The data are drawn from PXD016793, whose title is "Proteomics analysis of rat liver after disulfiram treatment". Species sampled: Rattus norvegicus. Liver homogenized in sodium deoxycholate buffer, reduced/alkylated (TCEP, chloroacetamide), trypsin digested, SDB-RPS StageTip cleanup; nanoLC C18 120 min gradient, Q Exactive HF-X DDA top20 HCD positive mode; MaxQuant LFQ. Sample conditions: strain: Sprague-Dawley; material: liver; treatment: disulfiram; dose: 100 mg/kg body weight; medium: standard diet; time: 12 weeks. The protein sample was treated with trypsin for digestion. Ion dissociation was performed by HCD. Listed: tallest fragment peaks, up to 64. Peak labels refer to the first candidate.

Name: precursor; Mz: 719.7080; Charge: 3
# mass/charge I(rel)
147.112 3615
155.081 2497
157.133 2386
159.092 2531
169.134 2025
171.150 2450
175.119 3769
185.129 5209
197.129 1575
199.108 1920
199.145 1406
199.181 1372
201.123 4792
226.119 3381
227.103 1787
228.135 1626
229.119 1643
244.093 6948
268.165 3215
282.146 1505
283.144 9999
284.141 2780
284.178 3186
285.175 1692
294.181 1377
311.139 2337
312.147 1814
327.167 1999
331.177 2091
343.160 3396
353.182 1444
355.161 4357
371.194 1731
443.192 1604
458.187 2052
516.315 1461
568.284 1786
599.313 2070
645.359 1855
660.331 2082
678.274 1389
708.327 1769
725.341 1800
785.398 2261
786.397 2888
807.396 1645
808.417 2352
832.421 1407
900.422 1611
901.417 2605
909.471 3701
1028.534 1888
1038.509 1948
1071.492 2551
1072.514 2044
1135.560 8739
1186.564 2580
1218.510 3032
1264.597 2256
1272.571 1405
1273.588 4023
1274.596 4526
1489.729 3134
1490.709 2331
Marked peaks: 157.133 (a2); 175.119 (y1); 185.129 (b2); 355.161 (int. PQE); 371.194 (int. PTTA); 516.315 (y4); 568.284 (y9^2+); 645.359 (y5); 808.417 (y6); 909.471 (y7); 1038.509 (y8); 1135.560 (y9); 1264.597 (y10); 1489.729 (y12)
Proposed sequence: ALIPTTAPQEPETYEDIIR
Reliability: 99%
Modified residues: none; Elemental formula: C96H153N23O33; Calculated mass: 2156.1001 Da; Intensity explained: 26%; Residues whose order the peaks leave open: A1-L2, I3-A7, P8-Q9, D16-I18